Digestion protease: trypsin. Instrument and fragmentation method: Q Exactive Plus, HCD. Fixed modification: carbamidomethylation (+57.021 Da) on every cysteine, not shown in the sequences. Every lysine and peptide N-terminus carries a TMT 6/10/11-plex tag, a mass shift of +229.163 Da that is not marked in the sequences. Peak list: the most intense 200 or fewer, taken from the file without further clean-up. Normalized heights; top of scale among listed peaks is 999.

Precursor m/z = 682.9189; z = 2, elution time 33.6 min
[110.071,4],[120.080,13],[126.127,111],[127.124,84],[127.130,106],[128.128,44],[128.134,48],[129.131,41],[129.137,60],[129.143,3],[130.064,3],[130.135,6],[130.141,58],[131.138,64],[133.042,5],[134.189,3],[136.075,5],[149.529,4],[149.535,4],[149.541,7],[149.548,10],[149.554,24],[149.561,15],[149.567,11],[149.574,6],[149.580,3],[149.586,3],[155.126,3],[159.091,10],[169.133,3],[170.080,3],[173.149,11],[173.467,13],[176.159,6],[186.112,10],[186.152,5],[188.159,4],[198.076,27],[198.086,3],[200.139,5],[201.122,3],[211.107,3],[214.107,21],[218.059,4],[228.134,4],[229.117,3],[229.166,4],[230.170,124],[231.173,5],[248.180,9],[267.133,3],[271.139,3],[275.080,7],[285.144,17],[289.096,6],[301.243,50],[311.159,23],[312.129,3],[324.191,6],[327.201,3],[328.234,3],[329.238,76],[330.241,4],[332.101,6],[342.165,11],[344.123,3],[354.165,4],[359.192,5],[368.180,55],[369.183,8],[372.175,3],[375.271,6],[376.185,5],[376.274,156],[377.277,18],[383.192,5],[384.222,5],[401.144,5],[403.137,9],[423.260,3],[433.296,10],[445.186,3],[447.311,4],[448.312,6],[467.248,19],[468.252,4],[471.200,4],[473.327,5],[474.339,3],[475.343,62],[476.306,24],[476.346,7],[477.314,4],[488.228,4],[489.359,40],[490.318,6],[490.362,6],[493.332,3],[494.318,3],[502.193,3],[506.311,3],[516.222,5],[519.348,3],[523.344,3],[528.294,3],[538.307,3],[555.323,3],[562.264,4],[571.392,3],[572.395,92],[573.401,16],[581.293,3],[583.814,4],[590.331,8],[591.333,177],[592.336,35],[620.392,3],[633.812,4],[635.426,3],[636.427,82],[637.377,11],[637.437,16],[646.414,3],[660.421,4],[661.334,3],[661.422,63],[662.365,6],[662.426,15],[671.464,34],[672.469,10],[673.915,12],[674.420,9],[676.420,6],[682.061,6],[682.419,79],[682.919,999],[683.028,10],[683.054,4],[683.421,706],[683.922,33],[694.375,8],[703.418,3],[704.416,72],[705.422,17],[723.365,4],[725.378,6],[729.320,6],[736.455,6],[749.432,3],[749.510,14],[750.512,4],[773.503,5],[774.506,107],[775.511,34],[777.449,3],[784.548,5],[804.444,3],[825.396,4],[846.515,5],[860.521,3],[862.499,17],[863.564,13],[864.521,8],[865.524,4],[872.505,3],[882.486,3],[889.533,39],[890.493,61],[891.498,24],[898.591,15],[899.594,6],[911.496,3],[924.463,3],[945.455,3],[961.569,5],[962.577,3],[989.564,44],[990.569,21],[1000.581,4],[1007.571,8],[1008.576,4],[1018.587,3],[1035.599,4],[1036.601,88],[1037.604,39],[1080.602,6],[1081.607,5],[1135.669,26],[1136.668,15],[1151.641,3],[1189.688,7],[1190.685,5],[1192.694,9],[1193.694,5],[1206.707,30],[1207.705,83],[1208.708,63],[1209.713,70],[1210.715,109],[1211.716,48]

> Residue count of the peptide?
7 residues in total.

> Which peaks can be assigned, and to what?
682.92 → parent^2+
683.42 → parent^2+ isotope
591.33 → b3
376.27 → y1
230.17 → intact tag
126.13 → tag reporter
774.51 → y4
127.13 → tag reporter
1036.60 → y6
127.12 → tag reporter
329.24 → b1
704.42 → b4
131.14 → tag reporter
661.42 → y3
475.34 → y2
890.49 → b5
129.14 → tag reporter
130.14 → tag reporter
301.24 → a1
128.13 → tag reporter
128.13 → tag reporter
989.56 → b6
129.13 → tag reporter
1037.60 → y6 isotope
889.53 → y5
592.34 → b3 isotope
775.51 → y4 isotope
683.92 → parent^2+ 2nd isotope
476.31 → b2
891.50 → b5 isotope
990.57 → b6 isotope
377.28 → y1 isotope
862.50 → a5
705.42 → b4 isotope
662.43 → y3 isotope
120.08 → immonium F
673.92 → parent-H2O^2+
159.09 → immonium W
674.42 → parent-H2O^2+ isotope
476.35 → y2 isotope
448.31 → a2
130.14 → tag reporter
676.42 → a4
231.17 → intact tag isotope
961.57 → a6
376.19 → int. FDL
330.24 → b1 isotope
562.26 → int. FDLW
872.51 → y5-NH3
1018.59 → y6-H2O
962.58 → a6 isotope
229.12 → int. DL
201.12 → int. DL-CO
129.14 → tag reporter

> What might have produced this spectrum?
VFDLWVK (near certain, 99%)

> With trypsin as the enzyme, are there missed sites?
No missed cleavages.